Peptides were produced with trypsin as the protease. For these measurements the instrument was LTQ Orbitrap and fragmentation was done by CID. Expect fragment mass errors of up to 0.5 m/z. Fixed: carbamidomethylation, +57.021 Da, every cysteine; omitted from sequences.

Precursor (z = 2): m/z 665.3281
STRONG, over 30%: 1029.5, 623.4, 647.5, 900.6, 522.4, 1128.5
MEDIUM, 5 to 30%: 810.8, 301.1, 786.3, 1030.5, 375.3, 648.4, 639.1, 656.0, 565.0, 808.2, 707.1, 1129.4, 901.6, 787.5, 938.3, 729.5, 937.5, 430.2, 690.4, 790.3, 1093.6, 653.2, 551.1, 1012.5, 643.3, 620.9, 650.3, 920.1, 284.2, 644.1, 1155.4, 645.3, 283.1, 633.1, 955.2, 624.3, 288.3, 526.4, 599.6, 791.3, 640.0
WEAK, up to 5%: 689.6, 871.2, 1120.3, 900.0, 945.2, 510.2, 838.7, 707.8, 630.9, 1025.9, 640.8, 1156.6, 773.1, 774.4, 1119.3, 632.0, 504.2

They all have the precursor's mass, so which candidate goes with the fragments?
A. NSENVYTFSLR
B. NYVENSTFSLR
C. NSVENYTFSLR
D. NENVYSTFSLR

Answer: C, NSVENYTFSLR. The b and y ion matches total 11 for A, 9 for B, 15 for C and 8 for D.

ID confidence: high
Peak labels:
| m/z | ion |
|---|---|
| 283.1 | b3-H2O |
| 284.2 | b3-NH3 |
| 288.3 | y2 |
| 301.1 | b3 |
| 375.3 | y3 |
| 430.2 | b4 |
| 522.4 | y4 |
| 565.0 | y9(2+) |
| 623.4 | y5 |
| 624.3 | y5 iso1 |
| 690.4 | b6-NH3 |
| 707.1 | b6 |
| 786.3 | y6 |
| 787.5 | y6 iso1 |
| 790.3 | b7-H2O |
| 808.2 | b7 |
| 900.6 | y7 |
| 901.6 | y7 iso1 |
| 937.5 | b8-H2O |
| 938.3 | b8-NH3 |
| 1012.5 | y8-NH3 |
| 1029.5 | y8 |
| 1030.5 | y8 iso1 |
| 1128.5 | y9 |
| 1129.4 | y9 iso1 |